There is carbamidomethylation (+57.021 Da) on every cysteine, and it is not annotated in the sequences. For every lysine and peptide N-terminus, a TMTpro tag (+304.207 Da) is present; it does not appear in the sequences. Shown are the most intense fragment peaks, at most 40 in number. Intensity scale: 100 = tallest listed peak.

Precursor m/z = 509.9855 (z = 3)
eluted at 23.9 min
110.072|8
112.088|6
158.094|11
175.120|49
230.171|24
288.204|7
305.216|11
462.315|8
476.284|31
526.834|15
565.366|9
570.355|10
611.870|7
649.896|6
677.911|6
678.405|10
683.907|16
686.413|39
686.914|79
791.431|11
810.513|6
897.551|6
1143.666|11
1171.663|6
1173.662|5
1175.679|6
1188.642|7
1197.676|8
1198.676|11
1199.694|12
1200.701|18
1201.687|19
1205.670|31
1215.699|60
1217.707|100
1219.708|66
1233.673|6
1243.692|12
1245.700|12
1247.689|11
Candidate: KSVESTLR (0.99)
Modifications: only the fixed ones
Formula: C54[13C]14H120N14[15N]4O20
Calculated mass: 1526.9277 Da
Cleavages seen: 6 of 7
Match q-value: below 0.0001
Organism: Mus musculus
Neutral mass: 1526.935 Da
Stretches of unproven order: S2-V3
Fragment assignments: imm(R-NH3) (112.088) | y1-NH3 (158.094) | y1 (175.120) | y2 (288.204) | cleaved tag (305.216) | b3^2+ (462.315) | y4 (476.284) | b4^2+ (526.834) | b5^2+ (570.355) | b6-H2O^2+ (611.870) | y7 (791.431)

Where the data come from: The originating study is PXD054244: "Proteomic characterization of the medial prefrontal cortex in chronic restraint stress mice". The sample analysed here came from Mus musculus. Medial prefrontal cortex lysed in SDS buffer with protease inhibitors, reduced with DTT, alkylated with iodoacetamide, acetone precipitated, digested, TMT labelled; LC-MS/MS on Orbitrap Fusion Lumos. The protein sample was treated with trypsin for digestion. Note that the instrument was Orbitrap Fusion Lumos.